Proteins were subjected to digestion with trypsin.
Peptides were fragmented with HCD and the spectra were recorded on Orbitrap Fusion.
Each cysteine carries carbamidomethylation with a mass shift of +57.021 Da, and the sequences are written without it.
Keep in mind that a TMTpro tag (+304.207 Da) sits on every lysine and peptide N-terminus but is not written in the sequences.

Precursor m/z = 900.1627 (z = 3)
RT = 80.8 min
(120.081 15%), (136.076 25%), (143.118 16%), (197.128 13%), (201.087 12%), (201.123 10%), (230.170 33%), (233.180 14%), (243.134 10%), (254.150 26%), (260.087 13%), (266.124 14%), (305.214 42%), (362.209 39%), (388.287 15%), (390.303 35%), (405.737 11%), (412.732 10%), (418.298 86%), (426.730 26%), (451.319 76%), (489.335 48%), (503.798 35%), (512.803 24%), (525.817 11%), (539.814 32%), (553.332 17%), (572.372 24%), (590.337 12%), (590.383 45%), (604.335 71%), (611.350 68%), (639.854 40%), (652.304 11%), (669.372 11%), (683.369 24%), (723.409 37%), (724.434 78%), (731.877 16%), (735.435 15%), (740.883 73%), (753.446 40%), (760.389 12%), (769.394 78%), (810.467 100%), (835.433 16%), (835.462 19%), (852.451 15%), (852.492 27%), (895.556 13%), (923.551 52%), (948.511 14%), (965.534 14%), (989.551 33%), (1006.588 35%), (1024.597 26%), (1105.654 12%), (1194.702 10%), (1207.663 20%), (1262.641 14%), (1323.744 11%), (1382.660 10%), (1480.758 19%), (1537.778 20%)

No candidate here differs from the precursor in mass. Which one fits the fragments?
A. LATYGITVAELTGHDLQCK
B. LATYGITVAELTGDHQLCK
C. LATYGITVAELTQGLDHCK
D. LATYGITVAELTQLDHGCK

Option B: LATYGITVAELTGDHQLCK.

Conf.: 99%
Assigned peaks:
136.08  imm(Y)
201.09  internal-AE
201.12  internal-TV
243.13  internal-EL
266.12  internal-HQ
305.21  cleaved tag
390.30  a1
418.30  b1
451.32  y1
489.34  b2
572.37  b3-H2O
590.38  b3
611.35  y2
724.43  y3
735.44  b4-H2O
753.45  b4
810.47  b5
835.46  y4-NH3
852.49  y4
895.56  a6
923.55  b6
989.55  y5
1006.59  b7-H2O
1024.60  b7
1105.65  b8-H2O
1194.70  b9
1262.64  y8
1323.74  b10